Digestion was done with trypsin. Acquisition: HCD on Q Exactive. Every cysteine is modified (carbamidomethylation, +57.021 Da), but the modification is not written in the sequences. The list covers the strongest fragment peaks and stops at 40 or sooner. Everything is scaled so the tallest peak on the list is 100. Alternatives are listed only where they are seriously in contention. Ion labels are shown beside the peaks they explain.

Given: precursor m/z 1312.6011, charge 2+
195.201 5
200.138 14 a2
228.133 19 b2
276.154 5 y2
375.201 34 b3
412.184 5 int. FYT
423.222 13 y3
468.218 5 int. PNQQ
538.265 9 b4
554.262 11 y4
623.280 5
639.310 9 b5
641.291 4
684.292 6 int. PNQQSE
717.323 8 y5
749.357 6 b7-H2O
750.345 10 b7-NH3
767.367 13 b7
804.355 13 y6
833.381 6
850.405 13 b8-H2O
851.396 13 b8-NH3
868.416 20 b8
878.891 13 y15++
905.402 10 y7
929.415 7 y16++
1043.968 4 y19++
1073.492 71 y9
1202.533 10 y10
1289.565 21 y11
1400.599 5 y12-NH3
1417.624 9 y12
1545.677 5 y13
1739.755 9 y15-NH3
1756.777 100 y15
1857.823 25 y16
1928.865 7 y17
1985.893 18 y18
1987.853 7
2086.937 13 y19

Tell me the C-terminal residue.
Residue: lysine (K).

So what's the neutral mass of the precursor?
2623.188 Da, which is the difference m/z − 1.00728 multiplied by 2.

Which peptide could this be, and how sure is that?
NIFYTGATPNQQSEPATSYMFEK [almost certain, 99%]

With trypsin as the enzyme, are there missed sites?
None present.

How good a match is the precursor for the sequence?
Calculation gives m/z 1312.6023, hence an error of -0.9 ppm.

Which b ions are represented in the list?
b2, b3, b4, b5, b7 and b8.